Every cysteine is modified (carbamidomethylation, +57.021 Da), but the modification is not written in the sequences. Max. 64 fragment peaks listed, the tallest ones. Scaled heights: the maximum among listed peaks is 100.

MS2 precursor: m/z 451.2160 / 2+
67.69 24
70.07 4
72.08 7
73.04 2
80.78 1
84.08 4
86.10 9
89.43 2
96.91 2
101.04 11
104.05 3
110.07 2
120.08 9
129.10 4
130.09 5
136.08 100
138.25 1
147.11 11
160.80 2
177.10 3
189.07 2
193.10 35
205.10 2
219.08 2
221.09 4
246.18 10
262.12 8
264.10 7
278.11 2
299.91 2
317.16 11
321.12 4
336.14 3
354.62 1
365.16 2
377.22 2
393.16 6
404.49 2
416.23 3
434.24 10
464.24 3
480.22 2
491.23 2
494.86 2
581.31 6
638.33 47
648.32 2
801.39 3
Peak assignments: 147.11 = y1 +K, 246.18 = y2 +V, 377.22 = y3 +M, 434.24 = y4 +G, 581.31 = y5 +F, 638.33 = y6 +G, 801.39 = y7 +Y, 101.04 = b1 +[Carbamyl]-G, 264.10 = b2 +Y, 321.12 = b3 +G, 129.10 = y1-H2O, 130.09 = y1-NH3, 73.04 = a1, 262.12 = internal GFG, 336.14 = internal FGM, 393.16 = internal GFGM, 72.08 = immonium V, 84.08 = immonium K-NH3, 104.05 = immonium M, 120.08 = immonium F
Sequence: [Carbamyl]-GYGFGMVK 85% or none of these 15%
Mods: carbamylation on the N-terminus | Error: +1.2 ppm | Source protein: Non-selective voltage-gated ion channel VDAC3 (Vdac3, Q9R1Z0) | Residues the ladder does not order: none

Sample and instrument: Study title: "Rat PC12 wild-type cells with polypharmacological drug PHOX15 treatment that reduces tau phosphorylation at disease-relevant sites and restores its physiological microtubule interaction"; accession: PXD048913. Taxon: Rattus norvegicus. The proteins had been digested by trypsin. Source instrument: Q Exactive.